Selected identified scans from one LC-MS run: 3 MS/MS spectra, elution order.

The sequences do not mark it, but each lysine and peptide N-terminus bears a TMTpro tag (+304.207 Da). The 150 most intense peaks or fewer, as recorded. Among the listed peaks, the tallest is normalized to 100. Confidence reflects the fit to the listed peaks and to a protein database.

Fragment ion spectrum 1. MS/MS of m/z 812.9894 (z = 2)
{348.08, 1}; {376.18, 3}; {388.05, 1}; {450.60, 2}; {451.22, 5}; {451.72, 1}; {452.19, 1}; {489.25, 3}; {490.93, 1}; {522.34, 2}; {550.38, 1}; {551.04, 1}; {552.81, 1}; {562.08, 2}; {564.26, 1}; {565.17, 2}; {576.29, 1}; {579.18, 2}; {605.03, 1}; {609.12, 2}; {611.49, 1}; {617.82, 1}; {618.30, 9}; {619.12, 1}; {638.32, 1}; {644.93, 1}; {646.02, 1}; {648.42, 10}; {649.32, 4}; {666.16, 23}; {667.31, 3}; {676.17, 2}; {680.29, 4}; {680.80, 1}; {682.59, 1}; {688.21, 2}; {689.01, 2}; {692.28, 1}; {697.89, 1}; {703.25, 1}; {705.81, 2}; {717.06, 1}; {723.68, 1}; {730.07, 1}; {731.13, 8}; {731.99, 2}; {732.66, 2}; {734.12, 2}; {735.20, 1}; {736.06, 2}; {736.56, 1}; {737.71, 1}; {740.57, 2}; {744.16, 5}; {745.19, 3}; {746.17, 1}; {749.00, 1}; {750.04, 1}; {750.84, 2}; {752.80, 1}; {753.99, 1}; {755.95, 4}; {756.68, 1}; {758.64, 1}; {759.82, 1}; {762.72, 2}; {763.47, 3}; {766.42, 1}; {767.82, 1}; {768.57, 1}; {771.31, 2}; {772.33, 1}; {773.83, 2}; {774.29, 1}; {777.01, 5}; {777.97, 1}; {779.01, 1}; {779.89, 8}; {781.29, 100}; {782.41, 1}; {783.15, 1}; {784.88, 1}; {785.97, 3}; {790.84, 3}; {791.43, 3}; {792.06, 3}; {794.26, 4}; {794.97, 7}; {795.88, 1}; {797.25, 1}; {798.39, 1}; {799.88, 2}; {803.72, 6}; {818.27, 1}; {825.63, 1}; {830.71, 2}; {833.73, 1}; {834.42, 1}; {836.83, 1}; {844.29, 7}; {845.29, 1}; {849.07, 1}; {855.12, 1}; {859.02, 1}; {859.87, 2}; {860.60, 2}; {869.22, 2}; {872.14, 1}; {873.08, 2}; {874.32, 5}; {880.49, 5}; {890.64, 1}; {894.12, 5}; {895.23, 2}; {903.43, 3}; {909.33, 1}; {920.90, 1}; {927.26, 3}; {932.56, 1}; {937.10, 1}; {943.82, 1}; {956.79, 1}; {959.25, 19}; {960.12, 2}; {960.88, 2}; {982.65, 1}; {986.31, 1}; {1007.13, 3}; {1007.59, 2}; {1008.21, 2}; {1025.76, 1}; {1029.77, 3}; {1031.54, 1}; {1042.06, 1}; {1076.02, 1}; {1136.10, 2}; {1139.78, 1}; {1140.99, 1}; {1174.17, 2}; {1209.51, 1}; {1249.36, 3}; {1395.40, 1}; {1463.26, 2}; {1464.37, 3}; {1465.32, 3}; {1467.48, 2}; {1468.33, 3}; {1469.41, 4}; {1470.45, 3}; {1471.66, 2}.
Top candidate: ALEIIN[Deamidated]SQK [firm]
Peak annotations: b1 (376.18) | y1 (451.22) | b2 (489.25) | y2-NH3 (562.08) | b3 (618.30) | b3+i (619.12) | y3 (666.16) | y3+i (667.31) | b4 (731.13) | b4+i (731.99) | y4 (781.29) | y4+i (782.41) | prec-H2O²⁺ (803.72) | b5 (844.29) | b5+i (845.29) | b6 (959.25) | b6+i (960.12) | y8 (1249.36)

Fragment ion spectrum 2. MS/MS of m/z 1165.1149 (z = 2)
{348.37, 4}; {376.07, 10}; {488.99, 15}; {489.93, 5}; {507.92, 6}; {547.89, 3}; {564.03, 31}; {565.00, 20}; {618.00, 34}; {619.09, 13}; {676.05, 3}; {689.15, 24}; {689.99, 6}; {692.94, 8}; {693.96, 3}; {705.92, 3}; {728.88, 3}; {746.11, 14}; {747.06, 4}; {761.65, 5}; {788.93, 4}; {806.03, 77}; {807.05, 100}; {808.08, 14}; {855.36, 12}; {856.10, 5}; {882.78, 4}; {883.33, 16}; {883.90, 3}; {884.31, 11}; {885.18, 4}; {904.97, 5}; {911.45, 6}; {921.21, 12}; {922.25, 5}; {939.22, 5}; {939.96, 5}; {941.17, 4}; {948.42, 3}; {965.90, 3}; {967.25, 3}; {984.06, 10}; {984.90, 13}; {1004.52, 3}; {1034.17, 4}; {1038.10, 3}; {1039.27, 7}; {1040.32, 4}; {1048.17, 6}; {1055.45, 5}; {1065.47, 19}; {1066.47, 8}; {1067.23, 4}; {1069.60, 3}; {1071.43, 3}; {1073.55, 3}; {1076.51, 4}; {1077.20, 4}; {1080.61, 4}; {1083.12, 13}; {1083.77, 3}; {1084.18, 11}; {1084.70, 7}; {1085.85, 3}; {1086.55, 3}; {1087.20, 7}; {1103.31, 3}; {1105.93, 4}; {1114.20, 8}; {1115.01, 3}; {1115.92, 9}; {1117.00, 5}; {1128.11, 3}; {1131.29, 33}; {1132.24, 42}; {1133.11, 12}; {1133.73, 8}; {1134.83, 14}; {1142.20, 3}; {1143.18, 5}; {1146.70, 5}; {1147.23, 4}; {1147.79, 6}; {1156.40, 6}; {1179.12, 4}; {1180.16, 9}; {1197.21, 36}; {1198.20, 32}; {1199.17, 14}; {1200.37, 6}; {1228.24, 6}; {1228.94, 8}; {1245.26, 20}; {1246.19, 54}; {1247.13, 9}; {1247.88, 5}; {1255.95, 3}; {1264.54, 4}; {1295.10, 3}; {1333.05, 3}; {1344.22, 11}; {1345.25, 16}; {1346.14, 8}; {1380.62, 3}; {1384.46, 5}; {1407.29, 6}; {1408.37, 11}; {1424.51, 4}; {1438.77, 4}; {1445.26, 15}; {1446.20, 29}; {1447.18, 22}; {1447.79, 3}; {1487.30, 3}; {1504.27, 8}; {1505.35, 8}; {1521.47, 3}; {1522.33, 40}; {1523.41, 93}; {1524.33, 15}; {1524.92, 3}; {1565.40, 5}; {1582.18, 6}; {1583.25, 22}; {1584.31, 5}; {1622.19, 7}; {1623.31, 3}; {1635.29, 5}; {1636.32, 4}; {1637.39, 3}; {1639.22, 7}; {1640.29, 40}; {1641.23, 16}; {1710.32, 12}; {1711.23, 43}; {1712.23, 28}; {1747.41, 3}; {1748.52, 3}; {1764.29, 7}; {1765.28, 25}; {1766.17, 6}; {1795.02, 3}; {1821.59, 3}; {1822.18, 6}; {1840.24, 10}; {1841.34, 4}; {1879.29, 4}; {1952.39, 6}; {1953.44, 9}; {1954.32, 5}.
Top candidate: ALEAGHTVNPLDLEGGGAFR as its M+1 isotope [firm]
Peak annotations: b1 (376.07) | b2 (488.99) | y6 (564.03) | b3 (618.00) | b3+i (619.09) | y7-NH3 (676.05) | b4 (689.15) | b4+i (689.99) | y7 (692.94) | y7+i (693.96) | b5 (746.11) | b5+i (747.06) | y8 (806.03) | a6 (855.36) | b6 (883.33) | y9 (921.21) | y9+i (922.25) | b7 (984.06) | y10 (1034.17) | a8 (1055.45) | b8-H2O (1065.47) | b8-H2O+i (1066.47) | b8 (1083.12) | y11 (1131.29) | b9 (1197.21) | b9+i (1198.20) | y12 (1245.26) | y13 (1344.22) | y14 (1445.26) | b12 (1522.33)

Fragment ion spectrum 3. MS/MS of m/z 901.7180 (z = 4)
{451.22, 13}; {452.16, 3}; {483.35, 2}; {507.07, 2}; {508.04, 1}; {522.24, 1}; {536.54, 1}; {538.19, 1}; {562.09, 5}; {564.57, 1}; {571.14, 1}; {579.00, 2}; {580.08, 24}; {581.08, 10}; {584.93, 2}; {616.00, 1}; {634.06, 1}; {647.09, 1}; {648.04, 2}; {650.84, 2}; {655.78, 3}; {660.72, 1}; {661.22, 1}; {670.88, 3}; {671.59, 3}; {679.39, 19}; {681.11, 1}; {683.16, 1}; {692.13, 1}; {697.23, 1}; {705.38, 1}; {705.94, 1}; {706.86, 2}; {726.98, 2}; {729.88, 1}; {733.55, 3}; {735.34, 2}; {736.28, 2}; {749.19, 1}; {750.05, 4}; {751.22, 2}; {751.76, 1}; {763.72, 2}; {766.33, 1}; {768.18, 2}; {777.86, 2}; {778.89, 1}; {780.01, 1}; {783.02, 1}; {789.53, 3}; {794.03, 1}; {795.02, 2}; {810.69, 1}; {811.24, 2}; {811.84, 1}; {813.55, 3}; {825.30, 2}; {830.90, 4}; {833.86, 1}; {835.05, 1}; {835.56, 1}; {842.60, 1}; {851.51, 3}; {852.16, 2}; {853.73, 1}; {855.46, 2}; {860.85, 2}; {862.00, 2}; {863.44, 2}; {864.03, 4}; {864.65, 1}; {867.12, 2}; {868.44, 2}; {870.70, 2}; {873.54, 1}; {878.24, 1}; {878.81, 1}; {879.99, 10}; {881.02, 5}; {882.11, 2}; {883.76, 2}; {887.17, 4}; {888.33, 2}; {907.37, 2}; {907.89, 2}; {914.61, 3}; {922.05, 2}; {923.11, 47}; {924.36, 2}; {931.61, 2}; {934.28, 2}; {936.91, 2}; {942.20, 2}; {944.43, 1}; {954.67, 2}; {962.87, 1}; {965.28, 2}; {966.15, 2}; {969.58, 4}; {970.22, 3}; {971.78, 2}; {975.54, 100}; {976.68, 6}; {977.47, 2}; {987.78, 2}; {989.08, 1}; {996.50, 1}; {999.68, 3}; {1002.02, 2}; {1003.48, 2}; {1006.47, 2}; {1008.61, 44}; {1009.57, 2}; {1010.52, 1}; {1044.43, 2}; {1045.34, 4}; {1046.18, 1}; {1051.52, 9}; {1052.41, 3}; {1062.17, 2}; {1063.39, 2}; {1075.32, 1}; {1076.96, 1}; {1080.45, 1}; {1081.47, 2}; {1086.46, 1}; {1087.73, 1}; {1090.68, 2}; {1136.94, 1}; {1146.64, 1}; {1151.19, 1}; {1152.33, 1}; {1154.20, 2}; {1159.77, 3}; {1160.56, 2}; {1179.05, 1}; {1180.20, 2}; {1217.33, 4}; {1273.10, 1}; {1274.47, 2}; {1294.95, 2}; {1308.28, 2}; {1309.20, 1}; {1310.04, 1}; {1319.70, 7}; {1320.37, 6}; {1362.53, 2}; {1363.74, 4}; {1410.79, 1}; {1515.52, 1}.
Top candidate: EM[Oxidation]KPETAGSFAAPFTEDGFSQAVEK as its M+1 isotope [firm]
Peak annotations: y1 (451.22) | y1+i (452.16) | y2-H2O (562.09) | y2 (580.08) | b6²⁺ (670.88) | y3 (679.39) | y13²⁺ (879.99) | b12²⁺ (923.11) | y23³⁺ or b23³⁺ (1008.61) | b19²⁺ (1319.70)

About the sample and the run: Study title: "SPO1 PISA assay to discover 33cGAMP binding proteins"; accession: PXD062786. The biological source of the sample is Bacillus phage SPO1. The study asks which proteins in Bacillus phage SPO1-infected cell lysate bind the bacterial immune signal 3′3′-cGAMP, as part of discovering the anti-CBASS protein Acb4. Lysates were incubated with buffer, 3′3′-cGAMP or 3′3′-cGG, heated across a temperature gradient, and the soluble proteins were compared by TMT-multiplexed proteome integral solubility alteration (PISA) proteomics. Infected lysate plus ligand (200 µM) heated 48–58 °C; soluble fraction reduced, alkylated, precipitated, trypsin/LysC digested, TMTpro 16-plex labelled, pooled, high-pH fractionated (6); Orbitrap Eclipse with FAIMS, 180-min nanoLC, SPS-MS3 quantification. Sample conditions: material: phage-infected cell lysate; extract: soluble protein after heat treatment (PISA); multiplexed conditions: buffer control, 3′3′-cGAMP 200 µM, 3′3′-cGG 200 µM; heat gradient 48–58 °C. The proteins underwent trypsin digestion. Run on Orbitrap Eclipse, fragmented with CID. MS2 resolution: low (0.5 m/z tolerance).